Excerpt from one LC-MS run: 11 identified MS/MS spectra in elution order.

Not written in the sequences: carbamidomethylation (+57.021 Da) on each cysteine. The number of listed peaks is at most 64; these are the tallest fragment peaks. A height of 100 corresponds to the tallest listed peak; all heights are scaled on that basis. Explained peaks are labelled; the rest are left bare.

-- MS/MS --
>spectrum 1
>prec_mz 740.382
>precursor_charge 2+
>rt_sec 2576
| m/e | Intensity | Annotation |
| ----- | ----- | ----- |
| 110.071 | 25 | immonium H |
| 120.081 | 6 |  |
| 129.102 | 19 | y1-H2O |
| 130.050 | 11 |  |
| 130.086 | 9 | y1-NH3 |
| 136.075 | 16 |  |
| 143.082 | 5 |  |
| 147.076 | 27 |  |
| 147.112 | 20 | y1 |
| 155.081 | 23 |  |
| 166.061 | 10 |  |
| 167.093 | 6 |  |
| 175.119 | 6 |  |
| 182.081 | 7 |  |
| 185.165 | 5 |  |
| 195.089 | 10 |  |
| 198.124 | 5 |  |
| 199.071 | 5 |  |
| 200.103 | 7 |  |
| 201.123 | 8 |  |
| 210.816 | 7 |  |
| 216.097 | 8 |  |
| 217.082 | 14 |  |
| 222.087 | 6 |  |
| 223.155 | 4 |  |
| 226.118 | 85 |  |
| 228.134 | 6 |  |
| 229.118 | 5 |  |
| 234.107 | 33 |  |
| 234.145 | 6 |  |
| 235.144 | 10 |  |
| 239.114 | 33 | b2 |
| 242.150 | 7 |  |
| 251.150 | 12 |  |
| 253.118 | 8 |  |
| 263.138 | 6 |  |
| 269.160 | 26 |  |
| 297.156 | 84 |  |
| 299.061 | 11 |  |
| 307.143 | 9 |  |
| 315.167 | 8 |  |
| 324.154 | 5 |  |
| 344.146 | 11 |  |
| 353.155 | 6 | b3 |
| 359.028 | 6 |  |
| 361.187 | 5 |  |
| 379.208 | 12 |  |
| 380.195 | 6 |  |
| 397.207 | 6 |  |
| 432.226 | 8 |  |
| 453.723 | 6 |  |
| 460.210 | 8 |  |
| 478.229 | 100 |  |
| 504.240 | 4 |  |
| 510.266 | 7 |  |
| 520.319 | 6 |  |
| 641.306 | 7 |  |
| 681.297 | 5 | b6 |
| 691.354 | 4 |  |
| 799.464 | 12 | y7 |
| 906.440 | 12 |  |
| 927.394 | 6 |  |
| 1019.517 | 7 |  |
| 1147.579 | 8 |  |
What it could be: {"THNQEAPSLQNIK": "90%"}

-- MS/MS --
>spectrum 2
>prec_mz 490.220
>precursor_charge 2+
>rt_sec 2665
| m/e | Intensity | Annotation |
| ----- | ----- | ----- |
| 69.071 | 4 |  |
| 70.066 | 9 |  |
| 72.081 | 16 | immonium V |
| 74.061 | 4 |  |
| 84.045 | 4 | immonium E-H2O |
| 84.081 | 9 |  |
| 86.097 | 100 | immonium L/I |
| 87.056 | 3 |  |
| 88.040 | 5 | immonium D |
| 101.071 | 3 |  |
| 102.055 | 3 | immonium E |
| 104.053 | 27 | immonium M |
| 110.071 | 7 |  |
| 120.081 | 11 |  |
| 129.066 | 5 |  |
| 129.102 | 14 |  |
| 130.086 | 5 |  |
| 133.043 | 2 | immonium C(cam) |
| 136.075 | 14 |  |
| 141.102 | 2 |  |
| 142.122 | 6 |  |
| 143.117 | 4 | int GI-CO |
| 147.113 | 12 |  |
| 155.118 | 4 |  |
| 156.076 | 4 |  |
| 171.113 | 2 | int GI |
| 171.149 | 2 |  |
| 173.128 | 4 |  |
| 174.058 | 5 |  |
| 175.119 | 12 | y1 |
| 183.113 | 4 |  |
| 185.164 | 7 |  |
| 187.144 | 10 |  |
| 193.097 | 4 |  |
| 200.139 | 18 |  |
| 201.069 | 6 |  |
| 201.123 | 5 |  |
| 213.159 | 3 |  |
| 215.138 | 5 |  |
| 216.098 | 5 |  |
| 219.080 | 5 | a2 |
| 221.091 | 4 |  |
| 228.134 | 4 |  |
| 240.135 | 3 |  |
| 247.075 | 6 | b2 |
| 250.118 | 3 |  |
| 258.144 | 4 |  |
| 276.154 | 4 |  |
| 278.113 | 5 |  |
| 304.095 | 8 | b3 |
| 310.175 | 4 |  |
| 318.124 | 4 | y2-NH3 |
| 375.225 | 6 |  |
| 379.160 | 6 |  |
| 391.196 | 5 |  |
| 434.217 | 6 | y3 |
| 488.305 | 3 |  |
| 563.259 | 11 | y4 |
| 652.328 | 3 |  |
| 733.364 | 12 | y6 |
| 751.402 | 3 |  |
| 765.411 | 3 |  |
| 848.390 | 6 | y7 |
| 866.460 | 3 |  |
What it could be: {"MDGIEVCR": "99%"}

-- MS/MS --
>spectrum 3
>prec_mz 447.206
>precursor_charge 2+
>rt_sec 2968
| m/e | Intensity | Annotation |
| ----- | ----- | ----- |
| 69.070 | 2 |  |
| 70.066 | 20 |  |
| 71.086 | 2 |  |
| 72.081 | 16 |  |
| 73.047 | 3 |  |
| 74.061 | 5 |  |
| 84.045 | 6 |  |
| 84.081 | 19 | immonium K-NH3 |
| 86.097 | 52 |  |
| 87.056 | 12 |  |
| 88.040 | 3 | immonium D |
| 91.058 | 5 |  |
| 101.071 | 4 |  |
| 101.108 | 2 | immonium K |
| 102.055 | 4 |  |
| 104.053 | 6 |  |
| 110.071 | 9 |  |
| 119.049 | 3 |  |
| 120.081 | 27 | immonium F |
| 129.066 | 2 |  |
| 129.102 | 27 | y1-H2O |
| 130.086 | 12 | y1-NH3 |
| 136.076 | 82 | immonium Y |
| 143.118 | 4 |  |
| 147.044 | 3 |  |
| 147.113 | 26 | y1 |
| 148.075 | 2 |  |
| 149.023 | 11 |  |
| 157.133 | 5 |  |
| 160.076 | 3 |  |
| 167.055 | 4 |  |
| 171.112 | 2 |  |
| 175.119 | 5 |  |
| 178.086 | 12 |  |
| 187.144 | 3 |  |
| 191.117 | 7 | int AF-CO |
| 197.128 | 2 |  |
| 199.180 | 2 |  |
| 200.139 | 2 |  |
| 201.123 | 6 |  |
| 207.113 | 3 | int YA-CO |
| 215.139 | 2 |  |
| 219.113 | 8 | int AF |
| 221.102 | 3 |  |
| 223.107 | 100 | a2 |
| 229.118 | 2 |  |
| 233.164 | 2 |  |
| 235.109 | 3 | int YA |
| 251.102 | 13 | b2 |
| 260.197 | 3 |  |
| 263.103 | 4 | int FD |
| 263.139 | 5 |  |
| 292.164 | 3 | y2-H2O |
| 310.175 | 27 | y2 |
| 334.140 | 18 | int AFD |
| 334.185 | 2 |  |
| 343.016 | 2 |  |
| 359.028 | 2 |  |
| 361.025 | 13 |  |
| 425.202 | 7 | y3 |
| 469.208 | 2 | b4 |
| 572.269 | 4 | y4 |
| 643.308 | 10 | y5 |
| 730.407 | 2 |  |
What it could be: {"SYAFDYK": "99%"}

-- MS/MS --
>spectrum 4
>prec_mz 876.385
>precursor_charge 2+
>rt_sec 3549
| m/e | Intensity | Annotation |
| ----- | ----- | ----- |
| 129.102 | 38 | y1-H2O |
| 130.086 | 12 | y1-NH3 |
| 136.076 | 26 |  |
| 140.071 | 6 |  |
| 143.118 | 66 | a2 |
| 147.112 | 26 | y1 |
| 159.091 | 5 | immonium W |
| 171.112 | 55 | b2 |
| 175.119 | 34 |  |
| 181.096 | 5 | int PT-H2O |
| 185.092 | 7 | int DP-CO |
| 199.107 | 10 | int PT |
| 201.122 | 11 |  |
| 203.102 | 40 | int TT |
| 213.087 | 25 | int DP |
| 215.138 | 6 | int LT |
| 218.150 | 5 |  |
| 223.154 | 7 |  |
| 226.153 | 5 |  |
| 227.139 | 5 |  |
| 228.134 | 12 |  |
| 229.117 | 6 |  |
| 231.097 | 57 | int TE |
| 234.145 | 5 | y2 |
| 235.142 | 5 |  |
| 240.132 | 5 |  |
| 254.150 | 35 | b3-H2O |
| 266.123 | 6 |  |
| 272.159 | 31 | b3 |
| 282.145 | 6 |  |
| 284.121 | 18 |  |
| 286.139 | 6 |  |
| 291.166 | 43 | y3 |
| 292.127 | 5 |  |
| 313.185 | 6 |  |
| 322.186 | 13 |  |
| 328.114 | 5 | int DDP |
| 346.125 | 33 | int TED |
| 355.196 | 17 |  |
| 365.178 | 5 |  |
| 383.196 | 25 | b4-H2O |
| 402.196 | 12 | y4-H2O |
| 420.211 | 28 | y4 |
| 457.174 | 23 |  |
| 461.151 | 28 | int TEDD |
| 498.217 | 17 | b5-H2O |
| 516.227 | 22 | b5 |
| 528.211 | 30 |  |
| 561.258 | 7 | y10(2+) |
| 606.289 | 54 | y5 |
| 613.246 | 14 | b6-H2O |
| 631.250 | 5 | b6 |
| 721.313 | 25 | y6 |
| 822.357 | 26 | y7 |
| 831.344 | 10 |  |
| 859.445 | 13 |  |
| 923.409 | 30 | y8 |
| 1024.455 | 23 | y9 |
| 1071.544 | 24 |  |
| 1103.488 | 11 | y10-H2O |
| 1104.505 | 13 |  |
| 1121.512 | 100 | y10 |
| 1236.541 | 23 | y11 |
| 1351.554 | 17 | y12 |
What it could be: {"GLTEDDPTTTDWEGSK": "99%"}

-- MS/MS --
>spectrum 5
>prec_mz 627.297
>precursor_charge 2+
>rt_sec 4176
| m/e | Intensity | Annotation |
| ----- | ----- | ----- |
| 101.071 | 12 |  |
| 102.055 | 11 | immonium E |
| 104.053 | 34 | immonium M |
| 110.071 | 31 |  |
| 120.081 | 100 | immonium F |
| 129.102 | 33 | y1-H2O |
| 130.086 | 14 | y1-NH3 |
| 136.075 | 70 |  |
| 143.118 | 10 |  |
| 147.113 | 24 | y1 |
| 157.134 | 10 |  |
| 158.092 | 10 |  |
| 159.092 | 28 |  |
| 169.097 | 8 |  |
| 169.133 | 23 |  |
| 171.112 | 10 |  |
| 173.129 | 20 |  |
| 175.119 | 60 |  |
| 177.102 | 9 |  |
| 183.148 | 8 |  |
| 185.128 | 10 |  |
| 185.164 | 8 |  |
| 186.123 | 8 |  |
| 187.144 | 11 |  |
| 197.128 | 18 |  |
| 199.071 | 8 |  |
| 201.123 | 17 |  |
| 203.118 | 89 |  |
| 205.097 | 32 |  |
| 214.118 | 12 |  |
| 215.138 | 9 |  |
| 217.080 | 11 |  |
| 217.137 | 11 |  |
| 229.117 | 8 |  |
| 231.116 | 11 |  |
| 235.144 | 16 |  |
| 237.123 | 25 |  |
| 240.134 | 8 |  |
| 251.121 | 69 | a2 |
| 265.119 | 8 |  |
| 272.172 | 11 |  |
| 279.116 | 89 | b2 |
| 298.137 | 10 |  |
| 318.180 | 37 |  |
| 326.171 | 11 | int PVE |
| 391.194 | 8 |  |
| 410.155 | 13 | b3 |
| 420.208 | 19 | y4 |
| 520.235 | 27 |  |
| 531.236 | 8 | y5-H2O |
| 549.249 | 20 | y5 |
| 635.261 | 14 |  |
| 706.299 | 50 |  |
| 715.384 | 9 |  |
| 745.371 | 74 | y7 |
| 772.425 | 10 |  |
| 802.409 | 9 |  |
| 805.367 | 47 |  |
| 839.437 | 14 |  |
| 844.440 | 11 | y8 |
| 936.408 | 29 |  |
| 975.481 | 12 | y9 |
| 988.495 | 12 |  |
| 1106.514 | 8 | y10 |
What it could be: {"FMMVPVEGSEK": "99%"}

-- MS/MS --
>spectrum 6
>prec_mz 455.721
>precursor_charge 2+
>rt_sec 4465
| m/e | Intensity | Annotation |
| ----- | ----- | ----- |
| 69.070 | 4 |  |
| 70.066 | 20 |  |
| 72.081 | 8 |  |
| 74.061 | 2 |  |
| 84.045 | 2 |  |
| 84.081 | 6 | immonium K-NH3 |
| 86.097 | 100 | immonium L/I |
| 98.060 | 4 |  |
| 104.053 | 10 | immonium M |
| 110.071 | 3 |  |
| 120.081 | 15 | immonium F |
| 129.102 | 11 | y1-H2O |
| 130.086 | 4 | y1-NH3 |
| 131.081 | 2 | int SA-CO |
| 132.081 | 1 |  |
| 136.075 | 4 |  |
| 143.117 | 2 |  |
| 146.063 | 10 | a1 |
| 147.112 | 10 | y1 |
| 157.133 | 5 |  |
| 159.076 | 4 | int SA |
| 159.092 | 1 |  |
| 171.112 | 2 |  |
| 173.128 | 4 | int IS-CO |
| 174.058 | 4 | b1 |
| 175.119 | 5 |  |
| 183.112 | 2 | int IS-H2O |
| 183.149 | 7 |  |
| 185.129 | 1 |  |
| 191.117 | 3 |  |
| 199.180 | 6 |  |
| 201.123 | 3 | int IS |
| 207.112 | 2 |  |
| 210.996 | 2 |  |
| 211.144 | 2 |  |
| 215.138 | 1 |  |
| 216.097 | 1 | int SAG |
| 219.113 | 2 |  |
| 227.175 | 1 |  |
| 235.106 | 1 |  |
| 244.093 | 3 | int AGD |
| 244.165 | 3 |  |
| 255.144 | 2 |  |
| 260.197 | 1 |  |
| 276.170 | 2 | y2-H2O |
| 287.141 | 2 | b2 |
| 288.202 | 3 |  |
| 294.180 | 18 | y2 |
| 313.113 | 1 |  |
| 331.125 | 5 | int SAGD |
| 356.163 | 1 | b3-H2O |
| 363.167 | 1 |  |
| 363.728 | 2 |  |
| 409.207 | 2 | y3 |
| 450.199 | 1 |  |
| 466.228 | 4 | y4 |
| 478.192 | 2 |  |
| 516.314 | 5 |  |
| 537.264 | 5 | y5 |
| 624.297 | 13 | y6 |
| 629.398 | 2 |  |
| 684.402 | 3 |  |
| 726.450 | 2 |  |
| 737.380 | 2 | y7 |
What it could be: {"[+42.0106]-MISAGDFK": "99%"}

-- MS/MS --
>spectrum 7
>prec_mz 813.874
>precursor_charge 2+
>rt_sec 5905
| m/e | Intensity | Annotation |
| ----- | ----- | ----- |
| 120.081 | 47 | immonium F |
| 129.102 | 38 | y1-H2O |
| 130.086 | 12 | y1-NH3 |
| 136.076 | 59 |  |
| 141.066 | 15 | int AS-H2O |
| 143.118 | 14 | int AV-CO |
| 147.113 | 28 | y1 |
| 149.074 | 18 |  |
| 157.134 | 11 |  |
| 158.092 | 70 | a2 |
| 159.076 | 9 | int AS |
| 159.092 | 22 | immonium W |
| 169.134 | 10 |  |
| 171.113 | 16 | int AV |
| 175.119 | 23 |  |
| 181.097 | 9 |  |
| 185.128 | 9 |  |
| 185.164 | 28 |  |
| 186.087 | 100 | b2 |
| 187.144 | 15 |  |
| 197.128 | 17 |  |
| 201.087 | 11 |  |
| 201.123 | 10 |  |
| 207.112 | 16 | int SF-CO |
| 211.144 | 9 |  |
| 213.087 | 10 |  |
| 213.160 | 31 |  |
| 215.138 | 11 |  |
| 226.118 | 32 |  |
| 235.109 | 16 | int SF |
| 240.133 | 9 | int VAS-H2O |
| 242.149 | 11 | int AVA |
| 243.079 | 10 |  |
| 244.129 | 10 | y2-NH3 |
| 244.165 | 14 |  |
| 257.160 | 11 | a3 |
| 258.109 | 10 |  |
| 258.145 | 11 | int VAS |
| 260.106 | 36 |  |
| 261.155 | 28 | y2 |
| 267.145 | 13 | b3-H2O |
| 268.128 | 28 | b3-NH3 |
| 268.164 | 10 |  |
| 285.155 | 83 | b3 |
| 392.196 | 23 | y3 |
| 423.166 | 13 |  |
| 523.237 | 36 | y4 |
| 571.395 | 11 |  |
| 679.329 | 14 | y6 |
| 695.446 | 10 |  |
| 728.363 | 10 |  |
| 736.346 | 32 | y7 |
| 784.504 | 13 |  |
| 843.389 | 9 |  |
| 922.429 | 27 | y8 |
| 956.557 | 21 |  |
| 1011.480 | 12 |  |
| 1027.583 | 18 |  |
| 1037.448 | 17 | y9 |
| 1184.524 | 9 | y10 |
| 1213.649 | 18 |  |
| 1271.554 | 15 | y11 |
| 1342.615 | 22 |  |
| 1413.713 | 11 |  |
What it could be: {"NAVASFDWGGVMMNK": "99%"}

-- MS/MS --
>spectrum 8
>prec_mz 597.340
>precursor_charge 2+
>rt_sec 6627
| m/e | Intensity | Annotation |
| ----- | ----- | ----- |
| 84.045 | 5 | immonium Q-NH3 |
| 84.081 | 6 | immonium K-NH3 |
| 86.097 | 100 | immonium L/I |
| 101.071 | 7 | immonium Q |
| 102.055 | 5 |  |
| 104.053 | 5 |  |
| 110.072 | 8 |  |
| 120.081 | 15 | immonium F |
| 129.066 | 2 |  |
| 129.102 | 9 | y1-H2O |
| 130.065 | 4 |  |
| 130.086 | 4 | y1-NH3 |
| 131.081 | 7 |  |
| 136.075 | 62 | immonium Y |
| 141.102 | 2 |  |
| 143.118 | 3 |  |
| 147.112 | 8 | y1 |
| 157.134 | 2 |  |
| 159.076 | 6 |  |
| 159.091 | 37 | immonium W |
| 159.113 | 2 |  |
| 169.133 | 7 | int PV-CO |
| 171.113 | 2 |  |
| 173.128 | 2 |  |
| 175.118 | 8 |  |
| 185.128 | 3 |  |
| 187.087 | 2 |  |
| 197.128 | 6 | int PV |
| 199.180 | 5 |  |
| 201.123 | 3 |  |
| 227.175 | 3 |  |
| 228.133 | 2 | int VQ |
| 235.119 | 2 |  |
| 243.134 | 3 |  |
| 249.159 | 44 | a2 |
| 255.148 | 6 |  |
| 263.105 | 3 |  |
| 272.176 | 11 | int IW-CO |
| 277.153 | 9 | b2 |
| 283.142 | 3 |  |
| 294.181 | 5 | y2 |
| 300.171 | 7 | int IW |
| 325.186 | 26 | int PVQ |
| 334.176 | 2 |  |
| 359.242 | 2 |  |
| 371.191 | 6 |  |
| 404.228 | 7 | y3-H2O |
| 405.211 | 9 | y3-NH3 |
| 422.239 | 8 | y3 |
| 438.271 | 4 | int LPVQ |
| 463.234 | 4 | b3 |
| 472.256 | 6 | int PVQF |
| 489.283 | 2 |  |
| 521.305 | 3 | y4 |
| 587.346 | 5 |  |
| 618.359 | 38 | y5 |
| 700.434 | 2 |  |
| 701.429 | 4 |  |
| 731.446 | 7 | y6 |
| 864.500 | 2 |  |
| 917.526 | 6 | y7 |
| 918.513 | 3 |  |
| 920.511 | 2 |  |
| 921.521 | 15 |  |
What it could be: {"YIWLPVQFK": "99%"}

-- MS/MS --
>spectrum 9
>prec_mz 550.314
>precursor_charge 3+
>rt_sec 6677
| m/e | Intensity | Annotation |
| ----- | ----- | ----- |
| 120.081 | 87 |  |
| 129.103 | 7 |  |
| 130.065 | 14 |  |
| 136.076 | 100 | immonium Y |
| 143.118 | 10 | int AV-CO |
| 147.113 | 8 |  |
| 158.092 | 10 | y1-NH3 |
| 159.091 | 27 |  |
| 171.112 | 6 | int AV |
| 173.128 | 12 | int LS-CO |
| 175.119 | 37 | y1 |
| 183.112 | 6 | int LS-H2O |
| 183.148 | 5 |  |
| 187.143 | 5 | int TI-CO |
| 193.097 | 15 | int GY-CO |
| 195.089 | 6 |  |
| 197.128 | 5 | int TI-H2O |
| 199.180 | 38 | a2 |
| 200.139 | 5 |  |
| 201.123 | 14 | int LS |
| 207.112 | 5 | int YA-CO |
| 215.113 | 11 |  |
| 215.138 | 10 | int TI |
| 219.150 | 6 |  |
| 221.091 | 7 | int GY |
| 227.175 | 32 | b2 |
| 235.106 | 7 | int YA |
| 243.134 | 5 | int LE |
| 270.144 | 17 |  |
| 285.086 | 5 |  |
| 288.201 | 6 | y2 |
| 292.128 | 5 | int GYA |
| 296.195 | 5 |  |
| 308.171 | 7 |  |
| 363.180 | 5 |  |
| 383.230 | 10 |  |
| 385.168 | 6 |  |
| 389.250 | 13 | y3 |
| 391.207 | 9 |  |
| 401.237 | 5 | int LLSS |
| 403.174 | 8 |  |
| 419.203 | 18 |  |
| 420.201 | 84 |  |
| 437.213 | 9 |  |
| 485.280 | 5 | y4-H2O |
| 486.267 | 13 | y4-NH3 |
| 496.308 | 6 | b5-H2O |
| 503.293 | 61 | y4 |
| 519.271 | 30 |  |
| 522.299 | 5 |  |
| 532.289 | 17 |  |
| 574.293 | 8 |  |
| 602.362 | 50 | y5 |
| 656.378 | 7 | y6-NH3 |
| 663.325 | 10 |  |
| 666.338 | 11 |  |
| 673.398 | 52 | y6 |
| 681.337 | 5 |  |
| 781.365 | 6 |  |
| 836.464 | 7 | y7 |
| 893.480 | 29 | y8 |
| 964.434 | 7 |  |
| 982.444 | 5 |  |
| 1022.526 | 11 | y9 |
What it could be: {"ILLSSLEGYAVNTIR": "99%"}

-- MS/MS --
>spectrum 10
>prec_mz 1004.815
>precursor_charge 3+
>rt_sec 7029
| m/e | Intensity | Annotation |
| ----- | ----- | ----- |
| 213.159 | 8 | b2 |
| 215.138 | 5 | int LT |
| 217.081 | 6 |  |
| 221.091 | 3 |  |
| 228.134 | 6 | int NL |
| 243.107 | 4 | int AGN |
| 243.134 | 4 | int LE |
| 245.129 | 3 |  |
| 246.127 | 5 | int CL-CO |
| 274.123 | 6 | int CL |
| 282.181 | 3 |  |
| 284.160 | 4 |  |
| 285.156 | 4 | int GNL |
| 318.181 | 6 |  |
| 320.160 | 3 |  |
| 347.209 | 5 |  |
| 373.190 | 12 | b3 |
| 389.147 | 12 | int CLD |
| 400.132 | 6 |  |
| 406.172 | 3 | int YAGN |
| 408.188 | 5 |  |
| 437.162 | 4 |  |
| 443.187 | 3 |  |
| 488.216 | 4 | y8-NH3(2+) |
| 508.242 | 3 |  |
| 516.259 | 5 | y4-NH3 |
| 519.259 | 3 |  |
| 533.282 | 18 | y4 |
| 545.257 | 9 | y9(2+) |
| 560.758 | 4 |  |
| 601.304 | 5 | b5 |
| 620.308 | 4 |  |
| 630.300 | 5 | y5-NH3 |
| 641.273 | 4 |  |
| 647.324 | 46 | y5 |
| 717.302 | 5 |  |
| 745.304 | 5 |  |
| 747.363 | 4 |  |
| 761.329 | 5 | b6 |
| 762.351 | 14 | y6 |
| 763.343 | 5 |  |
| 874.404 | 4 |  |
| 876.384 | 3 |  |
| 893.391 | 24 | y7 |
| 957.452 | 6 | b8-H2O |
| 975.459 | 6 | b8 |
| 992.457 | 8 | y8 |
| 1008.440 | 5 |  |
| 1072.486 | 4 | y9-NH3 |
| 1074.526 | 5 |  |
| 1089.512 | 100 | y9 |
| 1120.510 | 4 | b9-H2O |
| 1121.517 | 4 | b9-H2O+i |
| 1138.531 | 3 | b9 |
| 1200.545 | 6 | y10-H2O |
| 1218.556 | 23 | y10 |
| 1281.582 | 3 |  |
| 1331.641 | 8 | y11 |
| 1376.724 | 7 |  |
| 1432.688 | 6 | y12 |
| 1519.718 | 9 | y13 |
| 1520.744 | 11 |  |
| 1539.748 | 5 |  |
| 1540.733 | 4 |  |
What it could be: {"IVCLDCLTYAGNLSTLEPVMDNPNFR": "99%"}

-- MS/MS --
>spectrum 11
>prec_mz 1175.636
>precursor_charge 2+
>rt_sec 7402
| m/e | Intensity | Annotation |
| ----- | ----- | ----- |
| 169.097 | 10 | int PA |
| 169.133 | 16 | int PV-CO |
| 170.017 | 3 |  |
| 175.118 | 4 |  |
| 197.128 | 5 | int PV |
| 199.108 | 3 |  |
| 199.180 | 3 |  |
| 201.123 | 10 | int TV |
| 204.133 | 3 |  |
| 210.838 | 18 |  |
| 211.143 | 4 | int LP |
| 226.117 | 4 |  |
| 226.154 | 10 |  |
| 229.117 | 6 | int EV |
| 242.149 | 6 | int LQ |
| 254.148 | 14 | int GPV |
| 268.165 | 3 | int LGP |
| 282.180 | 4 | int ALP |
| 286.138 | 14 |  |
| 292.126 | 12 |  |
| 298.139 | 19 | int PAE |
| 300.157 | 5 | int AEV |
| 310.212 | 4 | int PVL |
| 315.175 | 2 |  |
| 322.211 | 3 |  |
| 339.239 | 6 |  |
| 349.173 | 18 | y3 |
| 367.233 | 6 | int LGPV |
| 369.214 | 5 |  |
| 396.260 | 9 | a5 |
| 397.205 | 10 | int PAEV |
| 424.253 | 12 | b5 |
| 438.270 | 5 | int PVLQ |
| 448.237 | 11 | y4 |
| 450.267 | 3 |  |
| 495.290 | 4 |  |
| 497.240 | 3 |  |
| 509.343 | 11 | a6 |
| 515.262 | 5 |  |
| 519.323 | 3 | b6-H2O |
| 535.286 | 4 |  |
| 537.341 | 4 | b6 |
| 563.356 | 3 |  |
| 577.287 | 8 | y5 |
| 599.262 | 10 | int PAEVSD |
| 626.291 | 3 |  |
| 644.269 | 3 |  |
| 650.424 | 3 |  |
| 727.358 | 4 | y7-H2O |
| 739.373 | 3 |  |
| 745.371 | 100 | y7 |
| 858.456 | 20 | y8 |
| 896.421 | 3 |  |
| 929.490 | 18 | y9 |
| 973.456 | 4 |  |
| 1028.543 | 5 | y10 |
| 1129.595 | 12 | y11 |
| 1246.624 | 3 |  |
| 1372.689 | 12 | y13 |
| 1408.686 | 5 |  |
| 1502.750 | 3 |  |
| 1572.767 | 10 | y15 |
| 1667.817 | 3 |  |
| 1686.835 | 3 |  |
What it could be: {"GLGPVLQIAEGWTVALPAEVSDK": "98%"}

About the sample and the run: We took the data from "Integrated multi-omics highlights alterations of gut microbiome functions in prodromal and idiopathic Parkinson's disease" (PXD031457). Experimental condition: organism: human gut metagenome; material: feces. Enzyme: trypsin. Spectrometer: Q Exactive HF.